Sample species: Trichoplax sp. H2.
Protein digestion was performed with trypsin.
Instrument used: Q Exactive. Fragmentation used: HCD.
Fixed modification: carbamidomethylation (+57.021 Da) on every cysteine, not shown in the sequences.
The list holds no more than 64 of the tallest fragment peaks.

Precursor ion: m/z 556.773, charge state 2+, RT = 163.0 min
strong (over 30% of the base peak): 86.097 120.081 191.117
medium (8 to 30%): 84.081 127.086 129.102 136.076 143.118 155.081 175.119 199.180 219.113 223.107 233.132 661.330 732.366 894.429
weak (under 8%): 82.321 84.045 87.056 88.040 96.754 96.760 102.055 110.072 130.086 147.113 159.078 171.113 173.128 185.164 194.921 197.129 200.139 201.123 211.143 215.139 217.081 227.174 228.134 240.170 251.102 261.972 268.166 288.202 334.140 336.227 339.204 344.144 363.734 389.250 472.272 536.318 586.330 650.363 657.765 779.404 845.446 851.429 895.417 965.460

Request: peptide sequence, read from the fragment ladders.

The precursor is at m/z 556.773, its charge is 2+, and its neutral mass is 1111.531 Da.

Start at 19.018 (water plus a proton) and follow the y series from the C-terminus:
y1 175.119: +156.101 = R
y2 288.202: +113.083 = L/I
y3 389.250: +101.048 = T
y4 536.318: +147.068 = F
y5 650.363: +114.045 = N
y6 779.404: +129.041 = E
y7 894.429: +115.025 = D
y8 965.460: +71.031 = A
Gap between the last y ion and the whole peptide (MH+): 147.08 = F

b series read N-terminus first; origin at a proton (1.007):
b2 219.113: +218.106 = a gap that fits A + F (order open)
b3 334.140: +115.027 = D

Matched to FADENFTLR, 1111.530 Da calc. Telling L from I takes more than these masses.

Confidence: 99%
Fragment assignments:
175.12 → y1
288.20 → y2
389.25 → y3
536.32 → y4
650.36 → y5
779.40 → y6
894.43 → y7
965.46 → y8
219.11 → b2
334.14 → b3
191.12 → a2
197.13 → int. TL-H2O
215.14 → int. TL
84.05 → immonium E-H2O
86.10 → immonium L/I
87.06 → immonium N
88.04 → immonium D
102.06 → immonium E
120.08 → immonium F